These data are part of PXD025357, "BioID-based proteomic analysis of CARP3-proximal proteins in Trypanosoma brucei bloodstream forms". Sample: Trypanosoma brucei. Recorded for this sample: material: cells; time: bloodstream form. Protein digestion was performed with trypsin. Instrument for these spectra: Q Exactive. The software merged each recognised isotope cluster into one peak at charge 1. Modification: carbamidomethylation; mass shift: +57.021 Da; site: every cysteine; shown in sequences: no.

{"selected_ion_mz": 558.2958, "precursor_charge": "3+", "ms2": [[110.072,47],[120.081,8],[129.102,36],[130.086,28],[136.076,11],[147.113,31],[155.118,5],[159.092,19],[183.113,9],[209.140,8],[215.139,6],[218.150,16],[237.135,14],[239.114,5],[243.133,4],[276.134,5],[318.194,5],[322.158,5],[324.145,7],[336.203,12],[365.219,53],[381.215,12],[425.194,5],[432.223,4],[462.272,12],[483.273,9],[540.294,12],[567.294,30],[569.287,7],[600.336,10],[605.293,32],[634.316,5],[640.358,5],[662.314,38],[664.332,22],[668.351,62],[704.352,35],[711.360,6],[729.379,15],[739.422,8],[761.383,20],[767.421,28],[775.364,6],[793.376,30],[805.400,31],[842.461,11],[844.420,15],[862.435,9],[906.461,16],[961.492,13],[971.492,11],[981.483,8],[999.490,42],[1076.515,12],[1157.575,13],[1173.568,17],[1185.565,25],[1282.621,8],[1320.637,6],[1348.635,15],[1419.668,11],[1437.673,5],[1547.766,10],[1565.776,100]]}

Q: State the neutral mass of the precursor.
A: It comes to 1671.866 Da, via (m/z − 1.00728) × 3.

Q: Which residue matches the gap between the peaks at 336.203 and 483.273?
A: Spacing 147.070 -> phenylalanine (F), residue mass 147.068.

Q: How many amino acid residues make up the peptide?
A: 15 residues long.

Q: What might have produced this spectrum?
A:
- HVVFGQVLEGM(+15.99)DVVK - 99%

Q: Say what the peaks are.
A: 147.113 = y1; 664.332 = y6; 793.376 = y7; 906.461 = y8; 567.294 = y10^2+; 237.135 = b2; 336.203 = b3; 483.273 = b4; 540.294 = b5; 668.351 = b6; 767.421 = b7; 129.102 = y1-H2O; 130.086 = y1-NH3; 600.336 = y6-CH4SO; 729.379 = y7-CH4SO; 775.364 = y7-H2O; 842.461 = y8-CH4SO; 318.194 = b3-H2O; 209.140 = a2; 640.358 = a6; 739.422 = a7; 432.223 = internal VFGQ; 110.072 = Imm-H; 120.081 = Imm-F

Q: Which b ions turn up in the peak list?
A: b2, b3, b4, b5, b6 and b7.